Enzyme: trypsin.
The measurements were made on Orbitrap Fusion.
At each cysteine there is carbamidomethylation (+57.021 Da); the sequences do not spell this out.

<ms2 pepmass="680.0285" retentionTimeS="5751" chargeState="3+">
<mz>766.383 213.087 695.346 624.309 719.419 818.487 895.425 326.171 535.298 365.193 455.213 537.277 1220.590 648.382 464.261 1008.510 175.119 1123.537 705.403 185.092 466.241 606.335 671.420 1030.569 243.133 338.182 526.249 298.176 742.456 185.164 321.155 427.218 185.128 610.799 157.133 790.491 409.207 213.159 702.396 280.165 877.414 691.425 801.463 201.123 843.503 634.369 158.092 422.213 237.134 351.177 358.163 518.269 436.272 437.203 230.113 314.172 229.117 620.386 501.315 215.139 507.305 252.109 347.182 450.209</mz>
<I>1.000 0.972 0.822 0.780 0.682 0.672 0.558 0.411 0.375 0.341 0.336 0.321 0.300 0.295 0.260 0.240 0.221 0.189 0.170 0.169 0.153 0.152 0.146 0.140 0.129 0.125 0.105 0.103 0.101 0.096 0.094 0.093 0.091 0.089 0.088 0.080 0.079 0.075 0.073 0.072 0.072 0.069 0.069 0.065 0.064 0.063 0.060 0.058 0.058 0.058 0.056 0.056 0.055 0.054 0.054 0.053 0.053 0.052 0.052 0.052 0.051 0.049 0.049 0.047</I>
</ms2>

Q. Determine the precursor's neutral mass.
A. 2037.064 Da, calculated as (m/z − 1.00728) × 3.

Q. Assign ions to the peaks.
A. 175.119 y1 +R, 338.182 y2 +Y, 466.241 y3 +Q, 537.277 y4 +A, 624.309 y5 +S, 695.346 y6 +A, 766.383 y7 +A, 895.425 y8 +E, 1008.510 y9 +L, 1123.537 y10 +D, 1220.590 y11 +P, 610.799 y11++, 365.193 b3 +LNH, 464.261 b4 +V, 535.298 b5 +A, 648.382 b6 +I, 719.419 b7 +A, 818.487 b8 +V, 1030.569 b10 +PD, 158.092 y1-NH3, 321.155 y2-NH3, 877.414 y8-H2O, 347.182 b3-H2O, 518.269 b5-NH3, 702.396 b7-NH3, 801.463 b8-NH3, 507.305 a5, 620.386 a6, 691.425 a7, 790.491 a8, 157.133 int(AI-CO), 185.092 int(PD-CO), 185.128 int(AI), 201.123 int(DL-CO), 213.087 int(PD), 215.139 int(LE-CO), 229.117 int(DL), 230.113 int(AAS), 237.134 int(HV), 243.133 int(LE), 252.109 int(NH), 314.172 int(LEA), 326.171 int(PDL), 351.177 int(NHV), 358.163 int(DLE), 422.213 int(NHVA), 455.213 int(PDLE), 526.249 int(PDLEA)

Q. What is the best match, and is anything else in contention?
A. LNHVAIAVPDLEAASAQYR, 0.99
Further peaks fit a co-eluting peptide: VLADLEGANADQTAGINIVR/3 at m/z 680.69, with 213.159 b2, 501.315 y4, 671.420 y6, 742.456 y7, 843.503 y8